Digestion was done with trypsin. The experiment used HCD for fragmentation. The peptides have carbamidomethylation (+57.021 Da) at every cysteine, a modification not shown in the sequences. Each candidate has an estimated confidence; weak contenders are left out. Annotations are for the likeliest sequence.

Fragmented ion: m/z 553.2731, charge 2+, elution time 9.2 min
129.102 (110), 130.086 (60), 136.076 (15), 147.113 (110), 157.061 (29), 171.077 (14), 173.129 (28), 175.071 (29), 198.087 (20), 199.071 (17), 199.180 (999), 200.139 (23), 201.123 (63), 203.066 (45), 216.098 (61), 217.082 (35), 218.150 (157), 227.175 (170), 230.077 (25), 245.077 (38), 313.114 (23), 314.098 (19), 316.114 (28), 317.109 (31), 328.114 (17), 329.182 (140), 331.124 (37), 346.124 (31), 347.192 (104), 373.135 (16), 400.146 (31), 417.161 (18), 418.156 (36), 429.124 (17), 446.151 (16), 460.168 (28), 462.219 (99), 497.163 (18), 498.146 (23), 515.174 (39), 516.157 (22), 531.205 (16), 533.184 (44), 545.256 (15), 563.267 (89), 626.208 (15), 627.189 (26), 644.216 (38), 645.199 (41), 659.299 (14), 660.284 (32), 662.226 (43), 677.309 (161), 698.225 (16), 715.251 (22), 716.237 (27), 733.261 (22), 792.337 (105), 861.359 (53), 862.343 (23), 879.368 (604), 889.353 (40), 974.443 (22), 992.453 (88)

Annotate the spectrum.
a2+ at 199.18, y8+ at 879.37, b2+ at 227.18, y6+ at 677.31, y2+ at 218.15, y3-H2O+ at 329.18, y1+ at 147.11, y1-H2O+ at 129.10, y7+ at 792.34, y3+ at 347.19, y4+ at 462.22, y5+ at 563.27, y9+ at 992.45, y2-NH3+ at 201.12, int. NT at 216.10, y1-NH3+ at 130.09, y8-H2O+ at 861.36, int. SD at 203.07, int. DE at 245.08, int. DNT at 331.12, int. SDNT at 418.16, int. TD at 217.08, y6-NH3+ at 660.28, int. SDN at 317.11, int. TDE at 346.12, int. SD-CO at 175.07, int. DEA at 316.11, int. NTDE at 460.17, int. DN at 230.08, int. DNT-H2O at 313.11, y2-H2O+ at 200.14, y8-NH3+ at 862.34, y9-H2O+ at 974.44, int. NT-H2O at 198.09, int. TDEA at 417.16, int. TDE-H2O at 328.11, int. TD-H2O at 199.07, int. DNTD at 446.15, y5-H2O+ at 545.26, y6-H2O+ at 659.30

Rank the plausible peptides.
LLSDNTDEAK
Match probability: 0.99
Close rivals: none found

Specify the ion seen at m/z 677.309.
The signal at m/z 677.309 corresponds to y6+, namely the last 6 residues (NTDEAK), charge 1+.

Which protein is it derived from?
Tetraspanin-8 (Tspan8, Q8R3G9), residues 127 to 136.

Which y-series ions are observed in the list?
y1, y2, y3, y4, y5, y6, y7, y8 and y9.